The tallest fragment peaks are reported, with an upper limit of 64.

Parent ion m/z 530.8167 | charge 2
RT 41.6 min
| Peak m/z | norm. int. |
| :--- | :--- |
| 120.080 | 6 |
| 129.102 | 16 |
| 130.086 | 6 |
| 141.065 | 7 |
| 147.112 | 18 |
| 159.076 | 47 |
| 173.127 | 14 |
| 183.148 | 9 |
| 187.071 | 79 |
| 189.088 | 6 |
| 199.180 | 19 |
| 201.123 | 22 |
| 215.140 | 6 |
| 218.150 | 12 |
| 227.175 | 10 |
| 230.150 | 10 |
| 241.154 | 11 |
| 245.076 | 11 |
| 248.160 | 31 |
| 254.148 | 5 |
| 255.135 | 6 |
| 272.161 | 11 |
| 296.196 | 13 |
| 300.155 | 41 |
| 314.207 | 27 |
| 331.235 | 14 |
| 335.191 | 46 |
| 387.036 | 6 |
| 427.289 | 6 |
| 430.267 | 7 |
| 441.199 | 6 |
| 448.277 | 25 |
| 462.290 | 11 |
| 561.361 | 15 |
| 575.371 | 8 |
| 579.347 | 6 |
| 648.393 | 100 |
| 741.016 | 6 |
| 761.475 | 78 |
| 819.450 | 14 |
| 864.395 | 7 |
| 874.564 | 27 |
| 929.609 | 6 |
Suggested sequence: DALLSLLSTK 0.99
PTMs: none
Theoretical neutral mass: 1059.6176 Da
Mass error: +1.2 ppm
Intensity explained: 81%
Backbone bonds with an ion: 8 of 9
Measured neutral mass: 1059.619 Da
Identified fragments: 147.11 -> y(1); 248.16 -> y(2); 335.19 -> y(3); 448.28 -> y(4); 561.36 -> y(5); 648.39 -> y(6); 761.48 -> y(7); 874.56 -> y(8); 187.07 -> b(2); 300.16 -> b(3); 129.10 -> y(1)-H2O; 130.09 -> y(1)-NH3; 230.15 -> y(2)-H2O; 430.27 -> y(4)-H2O; 159.08 -> a(2); 272.16 -> a(3); 173.13 -> int. LS-CO; 189.09 -> int. ST; 199.18 -> int. LL-CO; 201.12 -> int. LS; 227.18 -> int. LL; 296.20 -> int. LLS-H2O; 314.21 -> int. LLS; 427.29 -> int. LLSL

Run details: The proteins underwent trypsin digestion. Acquisition: HCD on Q Exactive HF.